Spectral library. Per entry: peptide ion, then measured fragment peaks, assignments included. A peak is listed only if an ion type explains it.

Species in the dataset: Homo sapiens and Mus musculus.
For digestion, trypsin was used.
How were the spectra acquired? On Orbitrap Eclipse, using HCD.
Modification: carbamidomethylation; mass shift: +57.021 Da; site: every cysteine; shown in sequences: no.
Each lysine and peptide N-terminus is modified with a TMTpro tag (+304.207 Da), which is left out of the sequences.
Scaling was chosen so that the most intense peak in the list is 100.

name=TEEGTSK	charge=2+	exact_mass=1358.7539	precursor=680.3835
|m/z|интенсивность|отнесение|
|-----|-----|-----|
|305.215|100|tag ion|
|378.268|34|a(1)|
|406.263|90|b(1)|
|451.321|75|y(1)|
|507.311|26|a(2)|
|535.306|64|b(2)|
|538.353|65|y(2)|
|636.353|29|a(3)|
|639.401|18|y(3)|
|664.349|74|b(3)|
|696.422|76|y(4)|
|721.370|33|b(4)|
|822.418|30|b(5)|
|825.465|33|y(5)|
|909.451|19|b(6)|
|954.507|17|y(6)|
P(correct): 99%

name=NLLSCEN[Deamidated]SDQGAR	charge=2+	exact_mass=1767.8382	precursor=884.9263
|m/z|интенсивность|отнесение|
|-----|-----|-----|
|158.092|11|y(1)-NH3|
|175.119|23|y(1)|
|203.066|3|internal N[Deamidated]S|
|229.130|4|y(2)-NH3|
|246.156|4|y(2)|
|248.070|5|internal SC|
|257.124|3|internal QGA|
|286.151|6|y(3)-NH3|
|290.081|4|internal CE|
|303.177|7|y(3)|
|305.214|8|tag ion|
|377.113|3|internal SCE|
|391.262|6|a(1)|
|405.108|5|internal CEN[Deamidated]|
|413.225|14|y(4)-H2O|
|414.210|15|y(4)-NH3|
|419.257|37|b(1)|
|431.236|100|y(4)|
|492.139|4|internal SCEN[Deamidated]|
|504.346|12|a(2)|
|529.237|3|y(5)-NH3|
|532.341|21|b(2)|
|546.262|6|y(5)|
|615.286|3|y(6)-H2O|
|616.269|3|y(6)-NH3|
|617.430|4|a(3)|
|633.295|59|y(6)|
|645.425|13|b(3)|
|731.292|3|y(7)-NH3|
|732.457|7|b(4)|
|748.321|7|y(7)|
|877.363|3|y(8)|
|1037.392|5|y(9)|
|1107.404|2|y(10)-NH3|
|1124.424|12|y(10)|
|1136.554|7|b(7)|
|1219.497|2|y(11)-H2O|
|1237.509|11|y(11)|
|1338.608|2|b(9)|
|1350.590|7|y(12)|
P(correct): 99%

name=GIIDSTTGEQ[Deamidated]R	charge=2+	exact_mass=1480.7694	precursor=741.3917
|m/z|интенсивность|отнесение|
|-----|-----|-----|
|158.092|5|y(1)-NH3|
|175.119|35|y(1)|
|187.071|4|internal GE|
|229.118|2|internal ID|
|287.135|5|y(2)-NH3|
|288.119|3|internal TGE|
|304.161|32|y(2)|
|305.214|9|tag ion|
|362.236|16|b(1)|
|447.325|7|a(2)|
|473.199|3|y(4)-NH3|
|475.320|17|b(2)|
|490.225|6|y(4)|
|574.246|5|y(5)-NH3|
|588.404|8|b(3)|
|591.273|7|y(5)|
|692.321|4|y(6)|
|703.430|17|b(4)|
|761.341|9|y(7)-H2O|
|762.327|3|y(7)-NH3|
|779.352|100|y(7)|
|790.461|5|b(5)|
|873.502|2|b(6)-H2O|
|891.508|3|b(6)|
|894.377|7|y(8)|
|1007.461|8|y(9)|
|1120.545|6|y(10)|
|1178.620|2|b(9)|
P(correct): 99%